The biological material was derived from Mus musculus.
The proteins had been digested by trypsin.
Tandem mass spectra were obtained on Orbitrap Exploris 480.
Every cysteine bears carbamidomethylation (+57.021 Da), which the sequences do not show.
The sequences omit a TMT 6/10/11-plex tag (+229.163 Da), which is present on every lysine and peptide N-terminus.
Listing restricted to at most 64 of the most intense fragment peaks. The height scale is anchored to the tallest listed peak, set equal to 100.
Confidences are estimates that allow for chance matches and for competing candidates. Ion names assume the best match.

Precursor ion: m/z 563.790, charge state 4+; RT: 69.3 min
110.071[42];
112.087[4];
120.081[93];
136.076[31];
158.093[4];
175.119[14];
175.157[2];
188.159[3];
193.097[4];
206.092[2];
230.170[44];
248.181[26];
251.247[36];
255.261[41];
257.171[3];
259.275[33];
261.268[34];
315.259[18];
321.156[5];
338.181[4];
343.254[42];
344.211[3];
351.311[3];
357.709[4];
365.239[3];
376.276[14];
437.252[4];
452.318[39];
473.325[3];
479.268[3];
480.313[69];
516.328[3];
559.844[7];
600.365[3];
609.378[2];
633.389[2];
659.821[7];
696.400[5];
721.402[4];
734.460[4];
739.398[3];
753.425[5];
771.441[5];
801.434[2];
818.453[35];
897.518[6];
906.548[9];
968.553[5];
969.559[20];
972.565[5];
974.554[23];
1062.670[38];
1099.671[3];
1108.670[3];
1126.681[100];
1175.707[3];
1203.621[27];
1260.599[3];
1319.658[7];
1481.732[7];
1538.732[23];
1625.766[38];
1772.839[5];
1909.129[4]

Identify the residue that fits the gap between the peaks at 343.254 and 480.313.
For a gap of 137.059, the match is histidine (H), with residue mass 137.059.

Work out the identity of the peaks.
110.071	immonium H
112.087	immonium R-NH3
120.081	immonium F
136.076	immonium Y
158.093	y1-NH3
175.119	y1
230.170	cleaved tag
315.259	a1
321.156	y2-NH3
338.181	y2
343.254	b1
357.709	b4²⁺
437.252	y3
452.318	a2
479.268	y8-NH3²⁺
480.313	b2
609.378	b3-H2O
659.821	y11²⁺
696.400	b4-H2O
721.402	y6
753.425	b5-H2O
771.441	b5
801.434	y7-NH3
818.453	y7
974.554	y8
1203.621	y10
1260.599	b9-H2O
1481.732	y12
1538.732	y13
1625.766	y14
1772.839	y15

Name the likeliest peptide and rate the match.
IHFSGYDNDRPGNLVYR
Reliability: 0.99

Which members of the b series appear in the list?
b1, b2, b4 and b5.

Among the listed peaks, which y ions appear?
y1, y2, y3, y6, y7, y8, y10, y11, y12, y13, y14 and y15.

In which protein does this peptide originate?
Serine protease 23 (Prss23, Q9D6X6), residues 276 to 292.

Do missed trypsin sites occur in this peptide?
Count: 0.